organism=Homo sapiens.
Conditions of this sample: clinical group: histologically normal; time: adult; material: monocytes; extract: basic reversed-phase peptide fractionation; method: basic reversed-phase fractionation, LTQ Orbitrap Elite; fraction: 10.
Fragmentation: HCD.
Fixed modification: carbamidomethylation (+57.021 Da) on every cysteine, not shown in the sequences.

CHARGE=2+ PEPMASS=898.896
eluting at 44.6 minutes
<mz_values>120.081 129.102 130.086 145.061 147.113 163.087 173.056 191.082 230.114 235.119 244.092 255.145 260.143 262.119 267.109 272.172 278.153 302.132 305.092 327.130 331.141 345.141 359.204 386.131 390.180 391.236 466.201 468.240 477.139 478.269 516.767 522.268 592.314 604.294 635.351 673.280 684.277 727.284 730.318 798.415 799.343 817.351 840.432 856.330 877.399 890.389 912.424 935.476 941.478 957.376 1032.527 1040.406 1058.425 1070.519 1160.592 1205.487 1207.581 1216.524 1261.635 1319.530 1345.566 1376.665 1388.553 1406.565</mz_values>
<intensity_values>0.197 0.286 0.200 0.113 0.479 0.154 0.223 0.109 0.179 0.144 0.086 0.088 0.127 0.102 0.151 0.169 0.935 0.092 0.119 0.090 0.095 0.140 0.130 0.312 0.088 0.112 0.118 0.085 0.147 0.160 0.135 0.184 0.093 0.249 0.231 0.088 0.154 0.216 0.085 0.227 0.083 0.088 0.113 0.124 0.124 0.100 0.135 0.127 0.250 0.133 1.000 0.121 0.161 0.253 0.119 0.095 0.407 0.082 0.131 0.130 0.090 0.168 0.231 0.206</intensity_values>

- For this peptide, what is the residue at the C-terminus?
  Lysine (K).

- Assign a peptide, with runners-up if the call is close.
  1. [+43.0058]-ESCGIHETTFNSIMK 0.90

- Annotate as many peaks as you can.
  120.081 = immonium F, 129.102 = y1-H2O, 130.086 = y1-NH3, 145.061 = a1, 147.113 = y1, 173.056 = b1, 260.143 = y2-H2O, 262.119 = FN internal, 267.109 = HE internal, 278.153 = y2, 305.092 = SCG internal, 331.141 = CGI internal, 391.236 = y3, 477.139 = b4, 478.269 = y4, 592.314 = y5, 604.294 = y10++, 727.284 = b6, 840.432 = y7, 856.330 = b7, 890.389 = parent-NH3++, 941.478 = y8, 957.376 = b8, 1040.406 = b9-H2O, 1058.425 = b9, 1070.519 = y9, 1205.487 = b10, 1207.581 = y10, 1319.530 = b11, 1388.553 = b12-H2O, 1406.565 = b12

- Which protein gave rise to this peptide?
  Actin, cytoplasmic 2 (ACTG1, P63261), residues 270 to 284; number of other genes with the same peptide: 5.

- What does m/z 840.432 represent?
  mz=840.432; ion=y7; description=the last 7 residues (TFNSIMK), charge 1+

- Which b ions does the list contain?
  b1, b4, b6, b7, b8, b9, b10, b11 and b12.